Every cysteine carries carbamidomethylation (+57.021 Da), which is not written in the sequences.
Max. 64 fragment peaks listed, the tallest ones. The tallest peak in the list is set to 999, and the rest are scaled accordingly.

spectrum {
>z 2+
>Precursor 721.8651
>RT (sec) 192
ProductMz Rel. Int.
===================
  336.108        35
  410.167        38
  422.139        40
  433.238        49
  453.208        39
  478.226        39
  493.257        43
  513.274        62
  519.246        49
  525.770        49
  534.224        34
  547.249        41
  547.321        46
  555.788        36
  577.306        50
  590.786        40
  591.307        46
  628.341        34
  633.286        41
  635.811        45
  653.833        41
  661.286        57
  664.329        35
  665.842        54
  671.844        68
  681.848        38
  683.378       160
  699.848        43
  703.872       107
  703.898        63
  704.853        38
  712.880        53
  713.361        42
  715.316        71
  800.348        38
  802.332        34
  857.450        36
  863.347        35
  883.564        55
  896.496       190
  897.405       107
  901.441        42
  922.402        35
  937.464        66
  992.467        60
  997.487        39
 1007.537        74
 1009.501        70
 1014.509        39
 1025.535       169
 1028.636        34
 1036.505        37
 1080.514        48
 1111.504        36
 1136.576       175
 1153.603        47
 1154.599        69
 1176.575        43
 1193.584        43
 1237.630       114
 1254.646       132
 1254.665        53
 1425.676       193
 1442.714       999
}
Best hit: TSTQENVHLSQAK
Match confidence: secure, 99%
Formula: C59H99N19O23
Theoretical neutral mass: 1441.7161 Da
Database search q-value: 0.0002
Protein: Membrane-bound glycerophospholipid O-acyltransferase 2 (Mboat2, Q8R3I2)
Residues: 471-483
Protein's organism: Mus musculus
Fragment matches: 433.238 y4, 683.378 y6 +HL, 896.496 y8 +NV, 1025.535 y9 +E, 513.274 y9^2+, 1153.603 y10 +Q, 577.306 y10^2+, 1254.646 y11 +T, 661.286 b6, 897.405 b8 +VH, 1007.537 y9-H2O, 1136.576 y10-NH3, 1237.630 y11-NH3, 992.467 b9-H2O, 1080.514 b10-NH3, 633.286 a6, 713.361 prec-NH3^2+

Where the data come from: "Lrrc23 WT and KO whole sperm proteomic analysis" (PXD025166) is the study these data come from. Origin (species): Mus musculus. The sample: material: sperm; genotype: wild type; extract: urea lysate, trypsin digest. Proteins were subjected to digestion with trypsin. Mass spectrometer: timsTOF Pro.